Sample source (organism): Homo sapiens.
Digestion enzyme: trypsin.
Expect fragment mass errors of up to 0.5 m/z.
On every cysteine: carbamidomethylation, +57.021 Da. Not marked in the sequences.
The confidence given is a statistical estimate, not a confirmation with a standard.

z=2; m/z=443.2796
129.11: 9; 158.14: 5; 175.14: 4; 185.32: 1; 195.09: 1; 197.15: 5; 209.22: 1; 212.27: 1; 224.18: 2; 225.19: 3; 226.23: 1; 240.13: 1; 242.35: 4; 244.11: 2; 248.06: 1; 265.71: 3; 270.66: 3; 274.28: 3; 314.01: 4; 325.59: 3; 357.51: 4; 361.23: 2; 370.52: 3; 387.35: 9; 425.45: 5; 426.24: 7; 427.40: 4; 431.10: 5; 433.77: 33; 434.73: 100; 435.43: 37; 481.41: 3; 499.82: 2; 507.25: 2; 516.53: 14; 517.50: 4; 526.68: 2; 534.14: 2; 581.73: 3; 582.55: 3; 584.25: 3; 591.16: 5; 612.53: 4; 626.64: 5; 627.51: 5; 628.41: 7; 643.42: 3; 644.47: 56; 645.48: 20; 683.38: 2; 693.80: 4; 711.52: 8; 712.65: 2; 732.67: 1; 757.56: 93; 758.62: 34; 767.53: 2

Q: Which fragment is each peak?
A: y1-17 = 158.14, y1 = 175.14, b2-17 = 225.19, b2 = 242.35, y2 = 274.28, y3 = 387.35, parent-18^2+ = 434.73, b4-18 = 481.41, y4 = 516.53, y4 isotope = 517.50, b5 = 612.53, y5-17 = 627.51, y5 = 644.47, y5 isotope = 645.48, b6 = 711.52, b6 isotope = 712.65, y6 = 757.56, y6 isotope = 758.62

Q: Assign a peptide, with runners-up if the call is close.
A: KLQELVR (confident, 99%)